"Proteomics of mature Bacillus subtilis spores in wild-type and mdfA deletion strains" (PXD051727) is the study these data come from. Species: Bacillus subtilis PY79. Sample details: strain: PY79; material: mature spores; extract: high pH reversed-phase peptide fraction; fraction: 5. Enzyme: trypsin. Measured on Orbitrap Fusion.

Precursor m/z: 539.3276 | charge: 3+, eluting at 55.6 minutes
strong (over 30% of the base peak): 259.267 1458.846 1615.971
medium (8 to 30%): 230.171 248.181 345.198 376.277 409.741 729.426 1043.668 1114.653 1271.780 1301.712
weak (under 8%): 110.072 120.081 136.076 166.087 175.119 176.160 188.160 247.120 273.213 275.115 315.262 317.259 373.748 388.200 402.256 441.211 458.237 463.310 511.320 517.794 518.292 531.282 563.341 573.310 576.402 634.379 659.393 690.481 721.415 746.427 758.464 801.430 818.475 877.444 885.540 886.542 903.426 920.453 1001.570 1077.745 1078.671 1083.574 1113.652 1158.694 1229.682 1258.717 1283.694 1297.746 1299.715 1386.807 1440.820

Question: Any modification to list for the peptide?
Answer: Yes. What should be reported: a TMT 6/10/11-plex tag on the N-terminus, deamidation on N1, a TMT 6/10/11-plex tag on K6 and a TMT 6/10/11-plex tag on K7.

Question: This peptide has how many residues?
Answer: The peptide has 7 residues.

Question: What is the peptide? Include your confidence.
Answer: (+229.16)-N(+0.98)LDFYK(+229.16)K(+229.16)
Reliability: 95%

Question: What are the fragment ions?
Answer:
120.081: immonium F
136.076: immonium Y
230.171: whole tag
345.198: b1
376.277: y1
573.310: b3
1043.668: y4
1158.694: y5
1271.780: y6
1615.971: prec